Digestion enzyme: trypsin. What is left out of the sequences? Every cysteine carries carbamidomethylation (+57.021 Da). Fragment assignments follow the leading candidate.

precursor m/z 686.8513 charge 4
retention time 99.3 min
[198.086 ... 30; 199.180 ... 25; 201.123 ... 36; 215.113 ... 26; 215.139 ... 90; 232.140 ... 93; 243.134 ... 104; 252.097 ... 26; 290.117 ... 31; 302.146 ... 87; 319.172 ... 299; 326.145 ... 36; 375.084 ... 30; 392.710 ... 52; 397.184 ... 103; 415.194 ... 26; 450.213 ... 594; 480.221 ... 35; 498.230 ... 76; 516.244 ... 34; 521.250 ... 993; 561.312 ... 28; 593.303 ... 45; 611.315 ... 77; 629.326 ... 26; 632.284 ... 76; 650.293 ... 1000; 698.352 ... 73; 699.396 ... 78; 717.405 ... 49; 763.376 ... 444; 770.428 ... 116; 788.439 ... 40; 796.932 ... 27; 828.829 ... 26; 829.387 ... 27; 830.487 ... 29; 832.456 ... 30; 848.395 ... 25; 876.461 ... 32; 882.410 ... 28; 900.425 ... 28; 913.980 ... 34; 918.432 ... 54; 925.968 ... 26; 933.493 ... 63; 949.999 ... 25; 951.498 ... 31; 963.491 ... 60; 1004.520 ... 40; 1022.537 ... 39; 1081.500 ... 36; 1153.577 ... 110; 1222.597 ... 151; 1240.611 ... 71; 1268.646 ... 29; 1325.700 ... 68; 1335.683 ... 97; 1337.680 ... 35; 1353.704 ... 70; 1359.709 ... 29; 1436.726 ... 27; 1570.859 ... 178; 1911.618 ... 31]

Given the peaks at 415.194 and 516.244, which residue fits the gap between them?
The match is threonine (T): gap 101.050, residue mass 101.048.

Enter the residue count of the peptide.
Its length is 28 residues.

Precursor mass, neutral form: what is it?
2743.376 Da; that is (m/z − 1.00728) times 4.

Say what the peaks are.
{"y2": 232.14, "y3": 319.17, "y4": 450.21, "y5": 521.25, "y6": 650.29, "y7": 763.38, "y8": 876.46, "y9": 963.49, "y15 2+": 796.93, "y16 2+": 832.46, "y17 2+": 913.98, "b6": 415.19, "b7": 516.24, "b8": 629.33, "b11": 918.43, "b12": 1081.50, "y2-NH3": 215.11, "y3-NH3": 302.15, "y6-H2O": 632.28, "b5-H2O": 326.15, "b6-H2O": 397.18, "b7-H2O": 498.23, "b8-H2O": 611.32, "b9-H2O": 698.35, "b10-H2O": 829.39, "b11-H2O": 900.43, "b20-H2O 2+": 925.97, "int LS": 201.12, "int TL": 215.14, "int LE": 243.13, "int SMA": 290.12}

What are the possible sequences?
AGAGSATLSMAYAGVRFAVSLLEAMSGR
ID confidence: 99%

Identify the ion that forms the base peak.
Ion y6 is the peak at m/z 650.293: the last 6 residues (EAMSGR), charge 1+.

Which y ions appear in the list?
y2, y3, y4, y5, y6, y7, y8, y9, y15, y16 and y17.